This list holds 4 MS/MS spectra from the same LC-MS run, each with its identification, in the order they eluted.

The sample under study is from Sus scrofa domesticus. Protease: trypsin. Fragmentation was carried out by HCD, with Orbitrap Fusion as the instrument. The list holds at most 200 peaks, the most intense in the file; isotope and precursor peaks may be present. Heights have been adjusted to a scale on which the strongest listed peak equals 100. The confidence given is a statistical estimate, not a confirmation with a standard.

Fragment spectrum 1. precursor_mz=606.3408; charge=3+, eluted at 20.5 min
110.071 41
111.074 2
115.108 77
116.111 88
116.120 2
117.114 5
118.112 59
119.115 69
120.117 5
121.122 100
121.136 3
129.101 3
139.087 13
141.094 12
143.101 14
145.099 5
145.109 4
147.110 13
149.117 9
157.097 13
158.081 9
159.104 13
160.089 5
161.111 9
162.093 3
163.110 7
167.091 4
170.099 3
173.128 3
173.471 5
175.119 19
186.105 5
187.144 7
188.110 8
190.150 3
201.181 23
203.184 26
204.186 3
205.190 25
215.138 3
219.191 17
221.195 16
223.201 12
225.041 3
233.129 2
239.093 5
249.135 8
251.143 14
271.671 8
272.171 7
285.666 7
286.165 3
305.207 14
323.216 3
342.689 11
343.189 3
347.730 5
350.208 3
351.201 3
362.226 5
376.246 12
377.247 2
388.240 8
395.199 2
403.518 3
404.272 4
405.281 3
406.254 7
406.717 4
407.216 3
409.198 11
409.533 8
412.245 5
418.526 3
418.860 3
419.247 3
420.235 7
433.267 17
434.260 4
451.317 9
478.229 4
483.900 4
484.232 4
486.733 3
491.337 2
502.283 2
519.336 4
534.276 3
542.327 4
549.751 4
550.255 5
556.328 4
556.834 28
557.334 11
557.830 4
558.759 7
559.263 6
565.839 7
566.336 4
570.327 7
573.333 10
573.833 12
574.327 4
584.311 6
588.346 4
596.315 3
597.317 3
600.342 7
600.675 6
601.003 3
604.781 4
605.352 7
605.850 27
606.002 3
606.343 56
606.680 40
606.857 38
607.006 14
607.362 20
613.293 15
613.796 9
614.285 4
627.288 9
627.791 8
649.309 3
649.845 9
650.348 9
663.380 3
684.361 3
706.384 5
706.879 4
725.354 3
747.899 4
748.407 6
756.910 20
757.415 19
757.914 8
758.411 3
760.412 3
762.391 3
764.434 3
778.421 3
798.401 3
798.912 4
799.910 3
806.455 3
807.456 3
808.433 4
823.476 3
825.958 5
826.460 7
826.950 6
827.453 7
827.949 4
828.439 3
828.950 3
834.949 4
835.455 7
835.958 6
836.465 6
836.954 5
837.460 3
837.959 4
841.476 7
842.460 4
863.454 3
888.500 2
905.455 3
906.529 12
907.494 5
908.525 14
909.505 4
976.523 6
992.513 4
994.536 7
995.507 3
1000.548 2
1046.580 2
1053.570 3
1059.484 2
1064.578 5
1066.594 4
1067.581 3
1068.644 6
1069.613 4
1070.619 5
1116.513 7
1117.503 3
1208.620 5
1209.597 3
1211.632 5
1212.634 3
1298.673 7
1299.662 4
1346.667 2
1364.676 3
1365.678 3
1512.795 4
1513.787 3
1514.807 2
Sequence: [iTRAQ8plex]-TLSGTTEESK[iTRAQ8plex]R
Probability: 0.90
Order taken from the database: T6-E7, S9-K10
Ion assignments: 115.108 is reporter, 116.111 is reporter, 116.120 is reporter, 117.114 is reporter, 118.112 is reporter, 119.115 is reporter, 120.117 is reporter, 121.122 is reporter, 175.119 is y1, 347.730 is y3^2, 406.254 is b1, 412.245 is y4^2, 491.337 is a2, 519.336 is b2, 597.317 is y8-H2O^2, 600.342 is precursor-H2O^3, 600.675 is precursor-H2O^3 iso1, 606.343 is precursor^3, 606.680 is precursor^3 iso1, 649.845 is y9^2, 650.348 is y9^2 iso1, 663.380 is b4, 706.384 is y10^2, 706.879 is y10^2 iso1, 764.434 is b5, 806.455 is y4-NH3, 823.476 is y4, 976.523 is b7-H2O, 994.536 is b7, 1053.570 is y6, 1211.632 is y8, 1212.634 is y8 iso1, 1298.673 is y9

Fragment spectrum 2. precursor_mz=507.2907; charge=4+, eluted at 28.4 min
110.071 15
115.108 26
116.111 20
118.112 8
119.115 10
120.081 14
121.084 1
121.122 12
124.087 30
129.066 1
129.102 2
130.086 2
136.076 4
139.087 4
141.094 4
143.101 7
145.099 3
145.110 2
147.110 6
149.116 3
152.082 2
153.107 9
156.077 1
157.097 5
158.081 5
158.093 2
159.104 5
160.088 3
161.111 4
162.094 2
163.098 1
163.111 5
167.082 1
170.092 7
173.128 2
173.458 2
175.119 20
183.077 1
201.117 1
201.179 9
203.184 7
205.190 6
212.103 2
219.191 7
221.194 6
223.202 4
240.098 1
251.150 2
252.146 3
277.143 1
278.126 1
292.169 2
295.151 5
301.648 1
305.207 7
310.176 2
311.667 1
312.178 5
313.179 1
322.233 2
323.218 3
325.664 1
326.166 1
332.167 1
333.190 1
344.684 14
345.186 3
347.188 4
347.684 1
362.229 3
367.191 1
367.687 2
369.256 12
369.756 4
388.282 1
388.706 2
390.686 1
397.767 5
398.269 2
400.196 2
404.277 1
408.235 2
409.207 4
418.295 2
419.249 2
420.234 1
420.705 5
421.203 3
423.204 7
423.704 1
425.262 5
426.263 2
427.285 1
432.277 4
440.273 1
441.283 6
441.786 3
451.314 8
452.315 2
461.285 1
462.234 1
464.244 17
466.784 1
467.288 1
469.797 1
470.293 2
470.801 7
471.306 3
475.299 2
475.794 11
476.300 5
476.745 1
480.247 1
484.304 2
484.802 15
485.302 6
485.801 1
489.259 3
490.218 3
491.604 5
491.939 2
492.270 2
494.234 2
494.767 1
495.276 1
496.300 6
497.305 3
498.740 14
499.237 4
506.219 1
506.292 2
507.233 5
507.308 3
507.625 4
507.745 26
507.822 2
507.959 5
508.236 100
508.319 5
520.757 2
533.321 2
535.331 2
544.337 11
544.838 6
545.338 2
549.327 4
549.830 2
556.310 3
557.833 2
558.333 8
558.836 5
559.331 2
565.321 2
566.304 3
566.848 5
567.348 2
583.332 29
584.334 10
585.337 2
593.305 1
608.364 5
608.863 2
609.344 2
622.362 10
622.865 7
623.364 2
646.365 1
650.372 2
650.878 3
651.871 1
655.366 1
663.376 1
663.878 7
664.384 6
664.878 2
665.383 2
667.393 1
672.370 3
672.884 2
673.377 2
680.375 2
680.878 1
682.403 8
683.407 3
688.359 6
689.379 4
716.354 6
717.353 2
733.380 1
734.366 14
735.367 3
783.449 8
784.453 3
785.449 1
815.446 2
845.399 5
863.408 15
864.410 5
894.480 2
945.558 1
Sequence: [iTRAQ8plex]-K[iTRAQ8plex]GSSFQTVSALHR
Probability: 0.99
Order taken from the database: none
Ion assignments: 110.071 is imm. H, 115.108 is reporter, 116.111 is reporter, 118.112 is reporter, 119.115 is reporter, 121.122 is reporter, 158.093 is y1-NH3, 175.119 is y1, 292.169 is y5^2, 295.151 is y2-NH3, 312.178 is y2, 313.179 is y2 iso1, 333.190 is y6-NH3^2, 369.256 is b1^2, 369.756 is b1^2 iso1, 397.767 is b2^2, 398.269 is b2^2 iso1, 408.235 is y3-NH3, 425.262 is y3, 426.263 is y3 iso1, 432.277 is b3-H2O^2, 441.283 is b3^2, 441.786 is b3^2 iso1, 475.794 is b4-H2O^2, 476.300 is b4-H2O^2 iso1, 484.802 is b4^2, 485.302 is b4^2 iso1, 485.801 is b4^2 iso2, 496.300 is y4, 497.305 is y4 iso1, 549.327 is b5-H2O^2, 549.830 is b5-H2O^2 iso1, 558.333 is b5^2, 558.836 is b5^2 iso1, 565.321 is y5-H2O, 566.304 is y5-NH3, 583.332 is y5, 584.334 is y5 iso1, 585.337 is y5 iso2, 622.362 is b6^2, 622.865 is b6^2 iso1, 623.364 is b6^2 iso2, 663.878 is b7-H2O^2, 664.384 is b7-H2O^2 iso1, 672.884 is b7^2, 682.403 is y6, 683.407 is y6 iso1, 783.449 is y7, 784.453 is y7 iso1, 785.449 is y7 iso2, 894.480 is y8-NH3

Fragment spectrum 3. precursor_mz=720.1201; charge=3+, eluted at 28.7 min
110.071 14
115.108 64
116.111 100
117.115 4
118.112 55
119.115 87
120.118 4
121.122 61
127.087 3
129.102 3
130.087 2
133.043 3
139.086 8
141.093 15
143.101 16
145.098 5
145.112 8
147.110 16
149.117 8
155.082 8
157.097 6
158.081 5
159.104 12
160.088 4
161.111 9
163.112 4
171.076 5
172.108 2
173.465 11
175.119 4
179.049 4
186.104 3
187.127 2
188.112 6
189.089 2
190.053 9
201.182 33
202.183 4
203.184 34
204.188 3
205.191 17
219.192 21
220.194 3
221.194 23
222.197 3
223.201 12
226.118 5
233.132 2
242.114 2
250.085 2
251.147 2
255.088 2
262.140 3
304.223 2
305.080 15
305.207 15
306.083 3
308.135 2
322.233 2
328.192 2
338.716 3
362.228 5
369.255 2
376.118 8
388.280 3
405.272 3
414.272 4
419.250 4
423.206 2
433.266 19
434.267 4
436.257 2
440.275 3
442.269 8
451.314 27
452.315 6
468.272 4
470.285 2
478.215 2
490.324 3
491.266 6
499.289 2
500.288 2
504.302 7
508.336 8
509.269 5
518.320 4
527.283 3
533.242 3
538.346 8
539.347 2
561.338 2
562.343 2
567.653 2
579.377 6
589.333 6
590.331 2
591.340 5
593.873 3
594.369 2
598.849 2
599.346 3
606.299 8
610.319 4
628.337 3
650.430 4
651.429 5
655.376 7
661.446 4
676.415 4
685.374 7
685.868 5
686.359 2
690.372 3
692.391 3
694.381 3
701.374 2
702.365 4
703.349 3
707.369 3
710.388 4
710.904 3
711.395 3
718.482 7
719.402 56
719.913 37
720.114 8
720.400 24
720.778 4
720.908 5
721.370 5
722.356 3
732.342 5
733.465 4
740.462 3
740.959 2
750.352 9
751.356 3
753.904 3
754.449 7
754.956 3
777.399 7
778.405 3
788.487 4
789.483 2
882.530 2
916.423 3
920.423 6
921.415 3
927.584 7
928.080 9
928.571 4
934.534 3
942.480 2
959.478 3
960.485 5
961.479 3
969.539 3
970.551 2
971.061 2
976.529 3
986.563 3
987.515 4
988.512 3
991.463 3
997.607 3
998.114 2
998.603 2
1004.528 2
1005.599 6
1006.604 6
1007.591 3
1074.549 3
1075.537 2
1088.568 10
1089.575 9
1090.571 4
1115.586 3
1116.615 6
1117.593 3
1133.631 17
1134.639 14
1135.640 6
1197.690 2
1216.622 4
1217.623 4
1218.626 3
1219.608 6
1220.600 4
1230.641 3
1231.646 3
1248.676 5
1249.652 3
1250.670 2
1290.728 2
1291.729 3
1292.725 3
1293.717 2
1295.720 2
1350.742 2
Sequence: [iTRAQ8plex]-GGVHVK[iTRAQ8plex]LAHLSK[iTRAQ8plex]
Probability: 0.90
Order taken from the database: L7-A8
Ion assignments: 110.071 is imm. H, 115.108 is reporter, 116.111 is reporter, 117.115 is reporter, 118.112 is reporter, 119.115 is reporter, 120.118 is reporter, 121.122 is reporter, 328.192 is b4^2, 362.228 is b1, 419.250 is b2, 451.314 is y1, 452.315 is y1 iso1, 490.324 is a3, 518.320 is b3, 538.346 is y2, 539.347 is y2 iso1, 593.873 is b6^2, 651.429 is y3, 655.376 is b4, 720.114 is precursor^3, 754.449 is b5, 788.487 is y4, 789.483 is y4 iso1

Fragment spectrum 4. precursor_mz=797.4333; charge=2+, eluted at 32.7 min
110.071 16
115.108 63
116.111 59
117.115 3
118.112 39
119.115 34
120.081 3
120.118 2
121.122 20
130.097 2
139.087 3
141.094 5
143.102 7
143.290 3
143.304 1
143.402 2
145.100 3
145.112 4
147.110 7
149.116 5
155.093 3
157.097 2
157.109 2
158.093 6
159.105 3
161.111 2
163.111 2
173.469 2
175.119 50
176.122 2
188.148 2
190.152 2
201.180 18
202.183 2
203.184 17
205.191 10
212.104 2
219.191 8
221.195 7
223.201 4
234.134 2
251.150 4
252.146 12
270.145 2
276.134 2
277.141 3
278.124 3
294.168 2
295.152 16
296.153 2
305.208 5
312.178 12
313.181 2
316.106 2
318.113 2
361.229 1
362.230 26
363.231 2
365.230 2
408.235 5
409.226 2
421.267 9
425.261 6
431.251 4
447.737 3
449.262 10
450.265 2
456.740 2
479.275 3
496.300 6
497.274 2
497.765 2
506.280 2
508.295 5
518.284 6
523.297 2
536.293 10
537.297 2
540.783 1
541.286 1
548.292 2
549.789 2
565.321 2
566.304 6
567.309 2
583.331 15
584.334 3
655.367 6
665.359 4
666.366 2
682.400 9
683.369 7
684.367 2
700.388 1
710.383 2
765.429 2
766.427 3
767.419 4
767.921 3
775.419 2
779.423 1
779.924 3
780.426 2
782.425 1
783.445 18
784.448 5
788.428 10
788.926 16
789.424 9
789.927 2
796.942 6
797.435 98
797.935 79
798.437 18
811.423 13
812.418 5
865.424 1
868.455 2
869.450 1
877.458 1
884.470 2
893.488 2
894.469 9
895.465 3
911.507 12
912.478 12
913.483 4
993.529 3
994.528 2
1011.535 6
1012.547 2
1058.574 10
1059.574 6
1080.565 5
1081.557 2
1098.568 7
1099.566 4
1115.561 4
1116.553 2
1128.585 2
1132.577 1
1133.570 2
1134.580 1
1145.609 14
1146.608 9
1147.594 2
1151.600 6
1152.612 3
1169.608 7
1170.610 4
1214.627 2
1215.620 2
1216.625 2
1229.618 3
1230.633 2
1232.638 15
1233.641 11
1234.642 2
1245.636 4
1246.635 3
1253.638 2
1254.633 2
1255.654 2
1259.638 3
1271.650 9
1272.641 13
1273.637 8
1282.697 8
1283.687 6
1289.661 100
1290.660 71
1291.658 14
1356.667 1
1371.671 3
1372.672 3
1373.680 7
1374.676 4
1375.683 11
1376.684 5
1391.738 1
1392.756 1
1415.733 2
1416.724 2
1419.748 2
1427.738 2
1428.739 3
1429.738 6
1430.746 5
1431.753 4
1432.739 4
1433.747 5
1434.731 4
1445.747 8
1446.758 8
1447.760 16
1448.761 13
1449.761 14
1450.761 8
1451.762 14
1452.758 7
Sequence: [iTRAQ8plex]-GSSFQTVSALHR
Probability: 0.99
Order taken from the database: none
Ion assignments: 110.071 is imm. H, 115.108 is reporter, 116.111 is reporter, 117.115 is reporter, 118.112 is reporter, 119.115 is reporter, 120.118 is reporter, 121.122 is reporter, 157.109 is y1-H2O, 158.093 is y1-NH3, 175.119 is y1, 176.122 is y1 iso1, 251.150 is internal LH, 276.134 is internal FQ, 294.168 is y2-H2O, 295.152 is y2-NH3, 296.153 is y2-NH3 iso1, 312.178 is y2, 313.181 is y2 iso1, 362.230 is b1, 363.231 is b1 iso1, 408.235 is y3-NH3, 421.267 is a2, 425.261 is y3, 431.251 is b2-H2O, 447.737 is y8-NH3^2, 449.262 is b2, 450.265 is b2 iso1, 479.275 is y4-NH3, 496.300 is y4, 508.295 is a3, 518.284 is b3-H2O, 536.293 is b3, 537.297 is b3 iso1, 565.321 is y5-H2O, 566.304 is y5-NH3, 567.309 is y5-NH3 iso1, 583.331 is y5, 584.334 is y5 iso1, 655.367 is a4, 665.359 is b4-H2O, 666.366 is b4-H2O iso1, 682.400 is y6, 683.369 is b4, 684.367 is b4 iso1, 710.383 is b11^2, 765.429 is y7-H2O, 766.427 is y7-NH3, 783.445 is y7, 784.448 is y7 iso1, 788.428 is precursor-H2O^2, 788.926 is precursor-NH3^2, 789.424 is precursor-NH3^2 iso1, 789.927 is precursor-NH3^2 iso2, 797.435 is precursor^2, 797.935 is precursor^2 iso1, 798.437 is precursor^2 iso2, 811.423 is b5, 893.488 is y8-H2O, 894.469 is b6-H2O, 895.465 is b6-H2O iso1, 911.507 is y8, 912.478 is b6, 913.483 is b6 iso1, 993.529 is b7-H2O, 994.528 is b7-H2O iso1, 1011.535 is b7, 1012.547 is b7 iso1, 1058.574 is y9, 1059.574 is y9 iso1, 1080.565 is b8-H2O, 1098.568 is b8, 1099.566 is b8 iso1, 1128.585 is y10-NH3, 1145.609 is y10, 1146.608 is y10 iso1, 1151.600 is b9-H2O, 1152.612 is b9-H2O iso1, 1169.608 is b9, 1170.610 is b9 iso1, 1214.627 is y11-H2O, 1215.620 is y11-NH3, 1216.625 is y11-NH3 iso1, 1232.638 is y11, 1233.641 is y11 iso1, 1234.642 is y11 iso2, 1282.697 is b10, 1419.748 is b11